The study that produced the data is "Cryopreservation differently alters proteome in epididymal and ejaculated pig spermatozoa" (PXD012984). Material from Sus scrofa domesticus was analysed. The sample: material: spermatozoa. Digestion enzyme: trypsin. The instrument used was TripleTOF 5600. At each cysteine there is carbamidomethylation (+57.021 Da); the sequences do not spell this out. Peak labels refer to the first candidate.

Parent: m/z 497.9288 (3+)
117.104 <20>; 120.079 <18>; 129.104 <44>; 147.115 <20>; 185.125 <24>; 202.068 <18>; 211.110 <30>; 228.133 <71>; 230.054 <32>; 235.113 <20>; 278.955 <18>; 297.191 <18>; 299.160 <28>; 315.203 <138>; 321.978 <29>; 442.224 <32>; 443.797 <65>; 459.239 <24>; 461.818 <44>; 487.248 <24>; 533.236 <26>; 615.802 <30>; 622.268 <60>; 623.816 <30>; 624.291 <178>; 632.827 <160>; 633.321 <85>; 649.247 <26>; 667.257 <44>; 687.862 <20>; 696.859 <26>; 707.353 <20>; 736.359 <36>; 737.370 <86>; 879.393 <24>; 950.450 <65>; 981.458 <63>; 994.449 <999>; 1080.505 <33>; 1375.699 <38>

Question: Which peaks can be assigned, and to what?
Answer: y1 = 147.115; y3 = 315.203; y5 = 487.248; y9 = 981.458; y10 = 1080.505; y12++ = 632.827; y13++ = 696.859; b2 = 228.133; y1-H2O = 129.104; y3-H2O = 297.191; y12-H2O++ = 623.816; y13-NH3 = 1375.699; y13-H2O++ = 687.862; b2-NH3 = 211.110

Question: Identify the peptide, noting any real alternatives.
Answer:
  VQALVYGHHGDPAK, probability 0.99

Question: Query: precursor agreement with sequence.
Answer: The calculated m/z is 497.9283, so the error is +1.0 ppm.

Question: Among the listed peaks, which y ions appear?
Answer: y1, y3, y5, y9, y10, y12 and y13.

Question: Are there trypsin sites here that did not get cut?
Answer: The peptide contains none.